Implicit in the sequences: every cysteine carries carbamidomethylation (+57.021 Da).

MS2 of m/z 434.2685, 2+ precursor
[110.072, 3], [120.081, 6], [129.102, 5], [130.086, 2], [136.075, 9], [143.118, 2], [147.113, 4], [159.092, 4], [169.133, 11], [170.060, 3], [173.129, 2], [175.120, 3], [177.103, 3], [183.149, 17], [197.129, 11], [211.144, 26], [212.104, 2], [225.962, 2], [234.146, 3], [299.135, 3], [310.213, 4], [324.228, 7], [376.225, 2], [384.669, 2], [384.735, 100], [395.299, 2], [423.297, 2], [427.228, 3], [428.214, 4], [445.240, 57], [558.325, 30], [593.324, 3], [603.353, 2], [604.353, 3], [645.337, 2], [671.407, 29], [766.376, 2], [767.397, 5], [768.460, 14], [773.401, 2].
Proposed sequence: VPLIPNSK
Chance of being right: 99%
Competing matches: none
Elemental formula: C40H70N10O11; Theoretical neutral mass: 866.5226 Da; Observed mass: 866.522 Da; Order not fixed by the main ion series: P5-N6
Peak labels:
| m/z | ion |
|---|---|
| 147.113 | y1 |
| 234.146 | y2 |
| 445.240 | y4 |
| 558.325 | y5 |
| 671.407 | y6 |
| 768.460 | y7 |
| 384.735 | y7++ |
| 197.129 | b2 |
| 310.213 | b3 |
| 423.297 | b4 |
| 129.102 | y1-H2O |
| 130.086 | y1-NH3 |
| 427.228 | y4-H2O |
| 428.214 | y4-NH3 |
| 376.225 | y7-NH3++ |
| 169.133 | a2 |
| 395.299 | a4 |
| 183.149 | int(PL-CO) |
| 211.144 | int(PL) |
| 212.104 | int(PN) |
| 299.135 | int(PNS) |
| 324.228 | int(PLI) |

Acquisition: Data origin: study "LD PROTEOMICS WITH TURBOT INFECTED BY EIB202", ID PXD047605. Derived from Scophthalmus maximus. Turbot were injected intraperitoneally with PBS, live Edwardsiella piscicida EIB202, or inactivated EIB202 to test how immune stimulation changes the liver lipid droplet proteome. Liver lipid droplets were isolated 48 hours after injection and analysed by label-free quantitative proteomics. Sample details: material: liver lipid droplets; time: 48 hours post-injection; treatment: PBS injection (control). Cleavage enzyme: trypsin. How were the spectra acquired? On Q Exactive HF, using HCD.